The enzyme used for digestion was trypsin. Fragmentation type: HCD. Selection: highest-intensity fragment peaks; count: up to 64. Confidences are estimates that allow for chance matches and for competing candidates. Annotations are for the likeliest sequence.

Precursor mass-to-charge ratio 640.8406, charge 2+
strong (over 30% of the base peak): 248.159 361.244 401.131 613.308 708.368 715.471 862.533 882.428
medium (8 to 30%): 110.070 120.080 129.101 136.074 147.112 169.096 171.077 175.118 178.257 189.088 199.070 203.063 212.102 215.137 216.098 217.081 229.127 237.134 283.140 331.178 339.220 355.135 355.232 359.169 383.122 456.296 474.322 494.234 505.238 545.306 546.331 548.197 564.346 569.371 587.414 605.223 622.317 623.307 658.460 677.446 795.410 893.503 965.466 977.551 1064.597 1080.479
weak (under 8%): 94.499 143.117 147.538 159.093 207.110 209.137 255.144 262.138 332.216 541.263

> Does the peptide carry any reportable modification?
No.

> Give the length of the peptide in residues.
The peptide is 12 residues long.

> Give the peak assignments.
{"147.11": "y1 +K", "248.16": "y2 +T", "361.24": "y3 +L", "474.32": "y4 +I", "587.41": "y5 +I", "715.47": "y7 +GA", "862.53": "y8 +F", "1064.60": "y10 +SD", "217.08": "b2 +ES", "129.10": "y1-H2O", "199.07": "b2-H2O", "401.13": "b4-H2O", "548.20": "b5-H2O", "605.22": "b6-H2O", "189.09": "a2", "355.23": "int. GAII", "120.08": "imm F"}

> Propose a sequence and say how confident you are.
ESSDFGAIILTK [almost certain]